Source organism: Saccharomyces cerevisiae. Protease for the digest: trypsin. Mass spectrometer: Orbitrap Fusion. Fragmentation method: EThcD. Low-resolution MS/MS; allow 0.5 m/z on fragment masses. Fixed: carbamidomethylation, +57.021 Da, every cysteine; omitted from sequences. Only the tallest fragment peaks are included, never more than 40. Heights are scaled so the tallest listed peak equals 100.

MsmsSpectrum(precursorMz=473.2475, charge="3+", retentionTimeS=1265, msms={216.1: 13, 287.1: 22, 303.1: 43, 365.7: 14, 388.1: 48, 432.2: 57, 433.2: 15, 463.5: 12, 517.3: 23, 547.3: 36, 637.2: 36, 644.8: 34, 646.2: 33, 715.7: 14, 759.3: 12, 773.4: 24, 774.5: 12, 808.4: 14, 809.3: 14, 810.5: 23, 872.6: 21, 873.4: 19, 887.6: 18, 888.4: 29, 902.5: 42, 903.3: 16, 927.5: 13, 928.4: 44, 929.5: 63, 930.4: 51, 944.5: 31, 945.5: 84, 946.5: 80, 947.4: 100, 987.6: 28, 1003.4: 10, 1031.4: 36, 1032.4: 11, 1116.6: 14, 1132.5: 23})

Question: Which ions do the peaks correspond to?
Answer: 888.4 -> y_7; 1003.4 -> y_8; 287.1 -> z_2; 388.1 -> z_3; 517.3 -> z_4; 646.2 -> z_5; 759.3 -> z_6; 872.6 -> z_7; 987.6 -> z_8; 1116.6 -> z_9; 637.2 -> z_10(2+); 303.1 -> c_2; 432.2 -> c_3; 547.3 -> c_4; 773.4 -> c_6; 902.5 -> c_7; 1031.4 -> c_8; 644.8 -> c_10(2+) or y_10(2+); 1132.5 -> c_9 or y_9

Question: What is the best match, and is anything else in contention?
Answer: EREDLLEETRK
Reliability: near certain, 99%

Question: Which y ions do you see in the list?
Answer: y7 and y8.

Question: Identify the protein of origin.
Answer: Protein MLP1 (MLP1, Q02455), residues 793 to 803.